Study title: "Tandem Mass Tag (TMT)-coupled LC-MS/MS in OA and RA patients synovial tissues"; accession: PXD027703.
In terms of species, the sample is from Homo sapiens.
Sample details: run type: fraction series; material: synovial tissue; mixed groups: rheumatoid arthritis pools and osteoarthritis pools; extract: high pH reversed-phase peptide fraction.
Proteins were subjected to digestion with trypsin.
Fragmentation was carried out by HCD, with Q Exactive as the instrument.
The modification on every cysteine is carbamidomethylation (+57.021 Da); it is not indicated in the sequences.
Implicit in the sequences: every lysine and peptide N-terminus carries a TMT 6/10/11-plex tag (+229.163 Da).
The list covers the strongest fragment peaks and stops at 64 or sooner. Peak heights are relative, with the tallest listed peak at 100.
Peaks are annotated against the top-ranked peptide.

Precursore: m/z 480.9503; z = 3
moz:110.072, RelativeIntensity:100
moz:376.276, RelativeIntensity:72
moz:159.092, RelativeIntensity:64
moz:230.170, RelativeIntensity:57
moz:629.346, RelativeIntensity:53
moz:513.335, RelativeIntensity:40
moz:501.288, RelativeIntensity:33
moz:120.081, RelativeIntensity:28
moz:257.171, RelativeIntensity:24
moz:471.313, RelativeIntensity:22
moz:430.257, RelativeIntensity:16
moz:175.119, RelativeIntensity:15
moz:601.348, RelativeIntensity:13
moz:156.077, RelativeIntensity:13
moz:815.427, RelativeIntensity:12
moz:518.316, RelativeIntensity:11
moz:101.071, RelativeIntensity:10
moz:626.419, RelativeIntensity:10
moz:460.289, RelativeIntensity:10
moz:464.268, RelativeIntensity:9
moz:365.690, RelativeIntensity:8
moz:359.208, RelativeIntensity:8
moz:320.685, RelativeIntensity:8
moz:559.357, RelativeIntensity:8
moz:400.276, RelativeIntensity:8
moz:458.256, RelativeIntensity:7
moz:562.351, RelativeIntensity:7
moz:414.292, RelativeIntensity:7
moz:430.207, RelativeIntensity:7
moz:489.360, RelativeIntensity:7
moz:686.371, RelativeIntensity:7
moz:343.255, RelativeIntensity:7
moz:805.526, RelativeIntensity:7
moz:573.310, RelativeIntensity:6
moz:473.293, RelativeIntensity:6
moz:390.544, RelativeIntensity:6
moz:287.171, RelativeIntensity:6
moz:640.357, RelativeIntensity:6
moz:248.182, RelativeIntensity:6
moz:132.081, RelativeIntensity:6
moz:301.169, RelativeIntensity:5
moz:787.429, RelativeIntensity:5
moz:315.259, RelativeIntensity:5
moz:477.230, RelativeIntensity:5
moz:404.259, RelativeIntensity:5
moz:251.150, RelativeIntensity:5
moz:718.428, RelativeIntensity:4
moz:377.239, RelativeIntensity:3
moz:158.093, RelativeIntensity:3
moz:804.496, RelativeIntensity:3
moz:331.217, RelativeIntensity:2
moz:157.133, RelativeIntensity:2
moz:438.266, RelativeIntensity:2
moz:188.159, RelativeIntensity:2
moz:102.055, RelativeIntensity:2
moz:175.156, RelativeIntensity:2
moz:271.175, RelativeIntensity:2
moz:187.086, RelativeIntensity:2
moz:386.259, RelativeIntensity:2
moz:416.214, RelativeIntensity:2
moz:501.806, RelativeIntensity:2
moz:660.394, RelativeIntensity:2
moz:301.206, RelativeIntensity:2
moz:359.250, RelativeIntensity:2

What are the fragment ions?
101.071 → imm(Q)
102.055 → imm(E)
110.072 → imm(H)
159.092 → imm(W)
230.170 → whole tag
251.150 → internal LH
257.171 → y2 2+
331.217 → a1
359.250 → y1-NH3
376.276 → y1
473.293 → a3
501.288 → b3
513.335 → y2
601.348 → a4
626.419 → y3
629.346 → b4
787.429 → a5
815.427 → b5

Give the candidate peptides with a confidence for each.
EAAQWLHK
Posterior probability: 99%

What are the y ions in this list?
y1, y2 and y3.

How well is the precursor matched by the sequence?
Calculation gives m/z 480.9503, hence an error of 0.0 ppm.

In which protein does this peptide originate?
1-acyl-sn-glycerol-3-phosphate acyltransferase gamma (AGPAT3, Q9NRZ7), residues 269 to 276.

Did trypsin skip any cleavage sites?
None.